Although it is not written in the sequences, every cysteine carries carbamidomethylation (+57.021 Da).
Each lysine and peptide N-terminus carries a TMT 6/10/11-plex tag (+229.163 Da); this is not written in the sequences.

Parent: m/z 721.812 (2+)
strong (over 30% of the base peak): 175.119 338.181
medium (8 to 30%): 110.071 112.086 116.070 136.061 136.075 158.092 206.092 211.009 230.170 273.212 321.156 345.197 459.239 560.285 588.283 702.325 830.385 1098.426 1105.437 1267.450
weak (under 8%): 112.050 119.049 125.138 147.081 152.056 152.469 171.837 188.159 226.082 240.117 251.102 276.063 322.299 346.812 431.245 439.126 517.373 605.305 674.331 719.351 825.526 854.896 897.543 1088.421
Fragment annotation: y(1) +R (175.119) | y(2) +Y (338.181) | y(8) (1098.426) | b(1) +D (345.197) | b(2) +N (459.239) | b(3) +E (588.283) | b(4) +N (702.325) | b(5) +Q (830.385) | b(7) +CD (1105.437) | y(1)-NH3 (158.092) | y(2)-NH3 (321.156) | b(7)-NH3 (1088.421) | a(2) (431.245) | a(3) (560.285) | a(4) (674.331) | int. CD (276.063) | int. CDY (439.126) | imm R-NH3 (112.086) | imm Y (136.075) | whole tag (230.170)
Assignment: DNENQCDYR
Match confidence: very strong
Modifications: only the fixed ones
Chemical formula: C54[13C]4H88N17[15N]O23S
Monoisotopic mass: 1441.6095 Da
Intensity explained: 67%
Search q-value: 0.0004
Source protein: Shugoshin 2 (SGO2, Q562F6)
Taxon: Homo sapiens
Measured neutral mass: 1441.609 Da
Order taken from the database: C6-D7

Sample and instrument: Source organism: Homo sapiens. The sample: strain: MIA PaCa-2; material: cells. The protease used was trypsin. The mass spectrometer was Q Exactive.